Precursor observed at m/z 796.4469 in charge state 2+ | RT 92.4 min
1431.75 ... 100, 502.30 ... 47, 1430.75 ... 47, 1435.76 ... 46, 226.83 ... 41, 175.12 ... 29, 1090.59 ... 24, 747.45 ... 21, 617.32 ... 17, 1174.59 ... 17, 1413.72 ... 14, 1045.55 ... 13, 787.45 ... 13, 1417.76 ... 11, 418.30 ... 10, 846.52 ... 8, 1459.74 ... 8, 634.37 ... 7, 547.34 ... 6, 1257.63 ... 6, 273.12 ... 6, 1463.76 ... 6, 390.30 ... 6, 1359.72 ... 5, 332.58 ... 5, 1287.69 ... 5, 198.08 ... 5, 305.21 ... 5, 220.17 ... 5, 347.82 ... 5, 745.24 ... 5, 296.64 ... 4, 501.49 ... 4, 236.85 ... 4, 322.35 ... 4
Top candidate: (+304.21)-LESLVEDLVN(+0.98)R (prob. 0.99)
Modifications: a TMTpro tag on the N-terminus and deamidation on N10
Precursor mass error: +0.2 ppm
Explained intensity: 43%
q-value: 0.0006
Observed mass: 1590.879 Da
Residues whose order the peaks leave open: L8-N10
Explained peaks:
y1+: 175.12
y2-NH3+: 273.12
cleaved tag: 305.21
a1+: 390.30
b1+: 418.30
y4+: 502.30
b2+: 547.34
y5+: 617.32
b3+: 634.37
b4+: 747.45
prec-H2O++: 787.45
b5+: 846.52
y9+: 1045.55
b7+: 1090.59
y10+: 1174.59
b10+: 1417.76

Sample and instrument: The digest was prepared with trypsin. Run on Orbitrap Fusion Lumos.